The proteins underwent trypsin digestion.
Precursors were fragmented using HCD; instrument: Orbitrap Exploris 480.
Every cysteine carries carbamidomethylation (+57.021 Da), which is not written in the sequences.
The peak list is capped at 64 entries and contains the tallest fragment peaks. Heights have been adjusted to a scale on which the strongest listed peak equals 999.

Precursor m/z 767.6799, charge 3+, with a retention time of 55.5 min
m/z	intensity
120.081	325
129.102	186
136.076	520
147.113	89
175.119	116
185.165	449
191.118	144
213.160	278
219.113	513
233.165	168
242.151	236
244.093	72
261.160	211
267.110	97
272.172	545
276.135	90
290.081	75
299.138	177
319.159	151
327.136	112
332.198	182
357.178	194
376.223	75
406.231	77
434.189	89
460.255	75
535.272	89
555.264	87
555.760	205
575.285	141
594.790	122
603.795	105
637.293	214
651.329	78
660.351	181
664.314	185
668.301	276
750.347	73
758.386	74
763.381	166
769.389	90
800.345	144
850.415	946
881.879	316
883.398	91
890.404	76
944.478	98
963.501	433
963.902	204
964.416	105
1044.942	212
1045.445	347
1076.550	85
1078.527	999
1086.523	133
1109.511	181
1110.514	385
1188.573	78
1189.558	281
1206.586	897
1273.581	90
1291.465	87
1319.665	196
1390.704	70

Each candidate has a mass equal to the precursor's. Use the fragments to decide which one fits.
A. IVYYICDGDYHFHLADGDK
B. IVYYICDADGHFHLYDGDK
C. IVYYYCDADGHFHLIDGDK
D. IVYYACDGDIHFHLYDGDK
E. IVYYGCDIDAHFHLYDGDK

(C)
Matched ions (b and y): 7 for A, 7 for B, 10 for C, 7 for D and 7 for E.

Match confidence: firm
Peak annotations: [(120.081, "F immonium"), (129.102, "y1-H2O"), (136.076, "Y immonium"), (147.113, "y1"), (185.165, "a2"), (213.160, "b2"), (244.093, "internal ADG"), (319.159, "y3"), (376.223, "b3"), (434.189, "y4"), (660.351, "y6"), (800.345, "y14++"), (881.879, "y15++"), (944.478, "y8"), (1044.942, "y17++"), (1045.445, "y17++ M+1")]